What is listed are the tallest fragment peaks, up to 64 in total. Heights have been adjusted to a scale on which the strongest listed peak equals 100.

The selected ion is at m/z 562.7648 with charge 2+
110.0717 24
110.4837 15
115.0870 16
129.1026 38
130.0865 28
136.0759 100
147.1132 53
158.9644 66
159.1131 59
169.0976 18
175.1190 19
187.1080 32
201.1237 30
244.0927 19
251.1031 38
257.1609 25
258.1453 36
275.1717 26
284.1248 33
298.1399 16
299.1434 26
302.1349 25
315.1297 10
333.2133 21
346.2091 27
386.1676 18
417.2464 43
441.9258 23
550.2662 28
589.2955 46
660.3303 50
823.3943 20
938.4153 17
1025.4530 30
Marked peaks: y1 +K = 147.11; y2 +Q = 275.17; y3 +A = 346.21; y4 +A = 417.25; y6 +GD = 589.30; y7 +A = 660.33; y8 +Y = 823.39; y9 +D = 938.42; y10 +S = 1025.45; b2 +VS = 187.11; b3 +D = 302.13; y1-H2O = 129.10; y1-NH3 = 130.09; y2-H2O = 257.16; y2-NH3 = 258.15; b2-H2O = 169.10; b3-H2O = 284.12; a2 = 159.11; internal AGD = 244.09; internal AGDA = 315.13; internal DAAQ = 386.17; imm. Y = 136.08
Plausible peptides:
1. VSDYAGDAAQK [99%]
Modifications: none
Error: +0.4 ppm
Explained intensity: 70%
Bonds covered: 9 of 10
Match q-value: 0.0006

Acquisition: The peptides come from proteins digested with trypsin.